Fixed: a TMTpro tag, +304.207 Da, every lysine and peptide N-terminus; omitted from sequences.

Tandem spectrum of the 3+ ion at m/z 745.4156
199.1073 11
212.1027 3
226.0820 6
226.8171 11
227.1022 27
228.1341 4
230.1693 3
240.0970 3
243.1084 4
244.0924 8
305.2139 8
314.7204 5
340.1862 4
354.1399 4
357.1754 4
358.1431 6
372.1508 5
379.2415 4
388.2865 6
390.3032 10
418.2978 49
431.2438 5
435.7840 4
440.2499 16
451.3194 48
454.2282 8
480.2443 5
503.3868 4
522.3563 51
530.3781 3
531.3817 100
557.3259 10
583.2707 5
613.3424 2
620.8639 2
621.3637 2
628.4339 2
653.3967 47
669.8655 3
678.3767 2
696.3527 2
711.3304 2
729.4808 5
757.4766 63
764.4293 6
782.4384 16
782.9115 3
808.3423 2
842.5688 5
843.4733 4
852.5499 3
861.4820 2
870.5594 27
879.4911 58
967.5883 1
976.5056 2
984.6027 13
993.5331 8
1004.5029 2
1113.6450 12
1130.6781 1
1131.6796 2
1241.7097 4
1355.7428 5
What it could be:
* ILPELNEQNPEMAK (prob. 99%)
PTMs: only the fixed ones
Elemental formula: C86[13C]14H166N20[15N]4O30S
Precursor mass error: -1.1 ppm
Share of listed intensity explained: 89%
Bond coverage: 13 of 13
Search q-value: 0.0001
Observed mass: 2233.225 Da
Fragment ions: y1 at 451.3194; y2 at 522.3563; y3 at 653.3967; y4 at 782.4384; y5 at 879.4911; y5++ at 440.2499; y6 at 993.5331; b1 at 418.2978; b2 at 531.3817; b3 at 628.4339; b4 at 757.4766; b5 at 870.5594; b6 at 984.6027; b7 at 1113.6450; b8 at 1241.7097; b9 at 1355.7428; y4-H2O at 764.4293; y5-H2O at 861.4820; y5-H2O++ at 431.2438; y6-NH3 at 976.5056; b5-H2O at 852.5499; a1 at 390.3032; a2 at 503.3868; a4 at 729.4808; a5 at 842.5688; internal PE-CO at 199.1073; internal NP at 212.1027; internal NE-H2O at 226.0820; internal PE at 227.1022; internal LN at 228.1341; internal QN at 243.1084; internal NE at 244.0924; internal LPE at 340.1862; internal NEQ-H2O at 354.1399; internal ELN at 357.1754; internal PEM at 358.1431; internal NEQ at 372.1508; internal PELN at 454.2282; internal PELNE at 583.2707; internal PELNEQ at 711.3304; tag ion at 305.2139

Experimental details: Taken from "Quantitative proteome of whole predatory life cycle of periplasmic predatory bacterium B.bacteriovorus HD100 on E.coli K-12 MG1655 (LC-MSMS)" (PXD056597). The analysed material came from Bdellovibrio bacteriovorus HD100. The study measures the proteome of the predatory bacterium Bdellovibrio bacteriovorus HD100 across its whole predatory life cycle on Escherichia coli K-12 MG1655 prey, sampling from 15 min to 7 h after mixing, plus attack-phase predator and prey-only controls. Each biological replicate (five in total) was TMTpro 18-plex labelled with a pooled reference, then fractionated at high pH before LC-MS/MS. Sample details: strain: HD100 and K-12 MG1655; material: cell pellet; genotype: wild type; medium: Ca/HEPES buffer. Cleavage enzyme: trypsin. Spectra from Orbitrap Fusion Lumos.